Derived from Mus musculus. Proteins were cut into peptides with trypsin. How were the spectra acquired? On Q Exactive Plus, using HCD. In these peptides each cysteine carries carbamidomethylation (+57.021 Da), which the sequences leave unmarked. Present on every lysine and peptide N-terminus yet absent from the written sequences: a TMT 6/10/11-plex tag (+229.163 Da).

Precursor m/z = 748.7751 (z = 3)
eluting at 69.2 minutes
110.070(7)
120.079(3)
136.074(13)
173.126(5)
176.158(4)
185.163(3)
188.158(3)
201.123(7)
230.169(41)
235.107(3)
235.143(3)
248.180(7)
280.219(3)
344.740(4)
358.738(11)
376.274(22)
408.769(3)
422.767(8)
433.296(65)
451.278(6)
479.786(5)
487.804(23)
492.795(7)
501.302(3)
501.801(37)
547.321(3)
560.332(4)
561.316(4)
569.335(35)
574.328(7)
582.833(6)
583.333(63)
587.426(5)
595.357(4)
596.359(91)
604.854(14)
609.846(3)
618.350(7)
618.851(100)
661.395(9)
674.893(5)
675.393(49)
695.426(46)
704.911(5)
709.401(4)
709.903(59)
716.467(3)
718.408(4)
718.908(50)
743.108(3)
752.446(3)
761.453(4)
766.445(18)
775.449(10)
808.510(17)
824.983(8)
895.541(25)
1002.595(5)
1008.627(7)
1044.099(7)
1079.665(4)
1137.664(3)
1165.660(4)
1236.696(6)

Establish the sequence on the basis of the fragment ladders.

From precursor m/z 748.7751 and charge 3+, the neutral mass comes to 2243.303 Da.

y series, reading in from the C-terminus, initial value water plus a proton (19.018):
y1 376.274: +357.256 = K(+229.16)
y2 433.296: +57.022 = G
y3 596.359: +163.063 = Y
y4 695.426: +99.067 = V
y5 808.510: +113.084 = L/I
y6 895.541: +87.031 = S
y7 1008.627: +113.086 = L/I
y8 1079.665: +71.038 = A
From the final y ion to the full peptide (MH+): 1164.65 = a stretch of undetermined residues

b series, reading in from the N-terminus, initial value a proton (1.007):
b1 587.426: +586.419 = K(+229.16) with the terminal +229.16
b2 716.467: +129.041 = E
b? 1002.595: +286.128 = a stretch of undetermined residues
b? 1165.660: +163.065 = Y
b? 1236.696: +71.036 = A

What the steps support is KE{286.128}YALSLVYGK; they leave the rest open. L stands for leucine or isoleucine, which have the same mass.

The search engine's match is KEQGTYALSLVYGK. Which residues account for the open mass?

QGT weighs 286.128, for the gap of 286.128.
The whole peptide comes to 2243.313 Da, against 2243.303 measured.

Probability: 99%
Peak annotations: 618.851: b7^2+, 596.359: y3, 433.296: y2, 583.333: b6^2+, 709.903: b9-18^2+, 718.908: b9^2+, 675.393: b8^2+, 695.426: y4, 230.169: whole tag, 501.801: b5^2+, 895.541: y6, 376.274: y1, 766.445: b10-18^2+, 808.510: y5, 136.074: imm. Y, 358.738: b2^2+, 775.449: b10^2+, 422.767: b3^2+, 824.983: b11^2+, 201.123: int LS, 492.795: b5-18^2+, 574.328: b6-18^2+, 1008.627: y7, 451.278: b4^2+, 1236.696: b7, 173.126: int LS-28, 587.426: b1, 1002.595: b5, 1165.660: b6, 1079.665: y8, 609.846: b7-18^2+, 716.467: b2, 235.107: int YA, 1137.664: a6